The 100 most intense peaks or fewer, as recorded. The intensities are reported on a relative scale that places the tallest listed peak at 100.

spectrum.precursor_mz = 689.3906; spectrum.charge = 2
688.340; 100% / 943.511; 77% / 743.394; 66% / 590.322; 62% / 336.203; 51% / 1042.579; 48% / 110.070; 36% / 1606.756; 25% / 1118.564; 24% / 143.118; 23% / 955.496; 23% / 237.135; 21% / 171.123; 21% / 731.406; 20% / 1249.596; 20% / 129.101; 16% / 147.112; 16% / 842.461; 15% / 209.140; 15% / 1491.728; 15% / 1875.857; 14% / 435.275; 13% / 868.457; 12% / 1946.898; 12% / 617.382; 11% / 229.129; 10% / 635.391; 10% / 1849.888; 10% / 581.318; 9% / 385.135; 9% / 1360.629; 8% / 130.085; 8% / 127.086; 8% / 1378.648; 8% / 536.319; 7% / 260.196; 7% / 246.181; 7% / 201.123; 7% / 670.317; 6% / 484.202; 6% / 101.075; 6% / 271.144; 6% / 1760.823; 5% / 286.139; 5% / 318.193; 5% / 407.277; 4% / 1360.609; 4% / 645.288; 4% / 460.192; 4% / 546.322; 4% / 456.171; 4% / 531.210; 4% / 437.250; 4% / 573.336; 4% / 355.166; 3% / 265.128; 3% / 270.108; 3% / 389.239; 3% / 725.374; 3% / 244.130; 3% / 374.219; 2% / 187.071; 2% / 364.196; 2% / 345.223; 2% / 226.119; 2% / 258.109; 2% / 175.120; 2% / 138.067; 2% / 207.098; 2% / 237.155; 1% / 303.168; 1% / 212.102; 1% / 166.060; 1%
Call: VVHVTVPEQELK, very high, 99%
PTMs: none | Molecular formula: C62H104N16O19 | Calculated monoisotopic mass: 1376.7664 Da | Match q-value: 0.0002
Peak labels: imm H (110.070), y1-H2O (129.101), y1-NH3 (130.085), y1 (147.112), int(VT) (201.123), int(VH-CO) (209.140), int(VH) (237.135), int(EQ) (258.109), y2 (260.196), b3 (336.203), y3 (389.239), a4 (407.277), b4 (435.275), int(VHVT) (437.250), int(PEQE) (484.202), b5 (536.319), y10-H2O++ (581.318), y10++ (590.322), b6-H2O (617.382), b6 (635.391), y6 (743.394), y7 (842.461), y8 (943.511), y9 (1042.579)

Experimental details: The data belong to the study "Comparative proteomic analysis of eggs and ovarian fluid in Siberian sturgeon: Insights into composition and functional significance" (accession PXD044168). The biological source of the sample is Acipenser baerii. The digesting enzyme was trypsin. Instrument | Orbitrap Exploris 480.